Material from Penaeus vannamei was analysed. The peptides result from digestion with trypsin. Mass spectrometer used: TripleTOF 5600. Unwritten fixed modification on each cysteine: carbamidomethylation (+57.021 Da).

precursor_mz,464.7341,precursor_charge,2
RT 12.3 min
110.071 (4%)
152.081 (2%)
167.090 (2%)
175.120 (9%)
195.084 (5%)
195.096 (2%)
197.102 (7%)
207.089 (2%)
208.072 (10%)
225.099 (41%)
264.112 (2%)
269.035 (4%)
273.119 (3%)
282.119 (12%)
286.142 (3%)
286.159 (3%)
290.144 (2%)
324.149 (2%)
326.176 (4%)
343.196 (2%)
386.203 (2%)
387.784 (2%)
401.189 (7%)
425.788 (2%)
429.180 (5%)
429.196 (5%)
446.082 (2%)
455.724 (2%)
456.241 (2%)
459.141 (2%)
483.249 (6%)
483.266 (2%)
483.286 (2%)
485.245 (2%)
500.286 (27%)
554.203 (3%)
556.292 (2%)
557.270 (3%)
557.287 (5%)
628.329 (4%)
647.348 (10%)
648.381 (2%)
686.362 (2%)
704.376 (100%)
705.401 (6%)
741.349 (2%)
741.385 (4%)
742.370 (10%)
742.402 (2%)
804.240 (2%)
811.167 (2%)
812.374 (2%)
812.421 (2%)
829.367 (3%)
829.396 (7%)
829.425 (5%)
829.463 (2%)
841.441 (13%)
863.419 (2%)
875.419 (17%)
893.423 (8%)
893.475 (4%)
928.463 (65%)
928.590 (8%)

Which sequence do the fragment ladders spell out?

A neutral mass of 927.454 Da follows from the precursor at m/z 464.7341 with charge 2+.

y ions read from the C-terminal end; the starting point is water plus a proton (19.018):
y1 175.120: +156.102 = R
y2 290.144: +115.024 = D
y4 500.286: +210.142 = a gap (could be L/I + P, in either order)
y5 647.348: +147.062 = F
y6 704.376: +57.028 = G
y7 841.441: +137.065 = H
The last y ion falls 87.02 short of MH+, which corresponds to S

b ions read from the N-terminal end; the starting point is a proton (1.007):
b2 225.099: +224.092 = a gap (could be H + S, in either order)
b3 282.119: +57.020 = G
b4 429.196: +147.077 = F

Result: SHGF[gap 210.142]DR, incomplete where a mass is shown.

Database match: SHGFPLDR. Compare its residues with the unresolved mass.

PL accounts for the 210.142 gap (calc. 210.137).
Total: 927.456 Da calculated, 927.454 Da from the precursor.

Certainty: firm, 99%
Explained peaks:
704.376 y6
928.463 precursor
225.099 b2
500.286 y4
841.441 y7
282.119 b3
647.348 y5
175.120 y1
197.102 a2
483.249 y4-NH3
429.196 b4
110.071 imm(H)
273.119 y2-NH3
455.724 precursor-H2O²⁺
207.089 b2-H2O
264.112 b3-H2O
686.362 y6-H2O
290.144 y2
386.203 y3-NH3